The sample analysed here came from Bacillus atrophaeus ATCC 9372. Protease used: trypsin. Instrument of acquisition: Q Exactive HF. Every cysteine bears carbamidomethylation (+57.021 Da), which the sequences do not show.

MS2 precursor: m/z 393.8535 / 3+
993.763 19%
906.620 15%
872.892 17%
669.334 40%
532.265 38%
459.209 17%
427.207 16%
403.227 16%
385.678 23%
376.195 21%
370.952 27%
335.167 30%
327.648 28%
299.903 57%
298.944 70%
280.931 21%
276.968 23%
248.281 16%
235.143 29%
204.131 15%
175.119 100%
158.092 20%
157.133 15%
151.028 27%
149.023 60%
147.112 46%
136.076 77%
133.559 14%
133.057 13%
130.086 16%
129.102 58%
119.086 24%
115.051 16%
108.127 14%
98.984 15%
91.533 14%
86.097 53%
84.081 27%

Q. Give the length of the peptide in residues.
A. Residue count: 9.

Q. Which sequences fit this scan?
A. VYTM[Oxidation]HEIDR
How sure: confident, 99%

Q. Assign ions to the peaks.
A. 175.119 = y1, 403.227 = y3, 532.265 = y4, 669.334 = y5, 335.167 = y5(2+), 459.209 = y7(2+), 158.092 = y1-NH3, 427.207 = y7-CH4SO(2+), 235.143 = a2, 86.097 = immonium L/I, 136.076 = immonium Y

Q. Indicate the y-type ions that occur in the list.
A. y1, y3, y4, y5 and y7.

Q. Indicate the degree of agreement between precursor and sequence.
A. -0.3 ppm, based on a calculated m/z of 393.8536.